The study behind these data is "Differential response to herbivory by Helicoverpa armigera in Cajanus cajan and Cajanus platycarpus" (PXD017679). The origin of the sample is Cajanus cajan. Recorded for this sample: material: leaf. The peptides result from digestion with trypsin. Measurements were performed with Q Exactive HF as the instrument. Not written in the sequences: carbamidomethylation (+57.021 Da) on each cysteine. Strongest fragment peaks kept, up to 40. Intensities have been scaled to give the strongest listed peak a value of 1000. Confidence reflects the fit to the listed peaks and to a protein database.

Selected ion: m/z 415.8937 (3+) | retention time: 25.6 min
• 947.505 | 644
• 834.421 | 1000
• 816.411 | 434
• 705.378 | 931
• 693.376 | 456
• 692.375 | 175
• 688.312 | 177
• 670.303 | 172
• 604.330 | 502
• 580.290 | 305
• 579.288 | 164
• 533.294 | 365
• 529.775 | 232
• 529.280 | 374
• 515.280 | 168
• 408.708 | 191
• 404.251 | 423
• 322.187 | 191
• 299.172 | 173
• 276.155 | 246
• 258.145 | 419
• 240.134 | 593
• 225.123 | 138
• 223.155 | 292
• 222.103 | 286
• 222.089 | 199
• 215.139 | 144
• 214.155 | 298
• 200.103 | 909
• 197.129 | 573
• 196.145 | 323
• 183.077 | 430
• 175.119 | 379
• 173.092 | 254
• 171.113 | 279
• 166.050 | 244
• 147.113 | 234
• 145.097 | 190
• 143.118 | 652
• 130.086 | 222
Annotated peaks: y1 +K = 147.113, y2 +E = 276.155, y3 +K = 404.251, y4 +E = 533.294, y5 +A = 604.330, y6 +T = 705.378, y7 +E = 834.421, y8 +I = 947.505, b2 +VA = 171.113, b3 +Q = 299.172, y1-NH3 = 130.086, y2-H2O = 258.145, y4-H2O = 515.280, y7-H2O = 816.411, y7-H2O 2+ = 408.708, y9-H2O 2+ = 529.280, y9-NH3 2+ = 529.775, a2 = 143.118, internal TA-CO = 145.097, internal TA = 173.092, internal AQ = 200.103
Proposed peptide: VAQIETAEKEK, probability 99%
Modifications: none | Formula: C53H92N14O20 | Monoisotopic mass: 1244.6612 Da | Mass error: -1.6 ppm | Matched intensity: 61% | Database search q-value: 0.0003 | Source protein: T-complex protein 1 subunit beta (KK1_022304, A0A151TNM7) | Position in protein: 257-267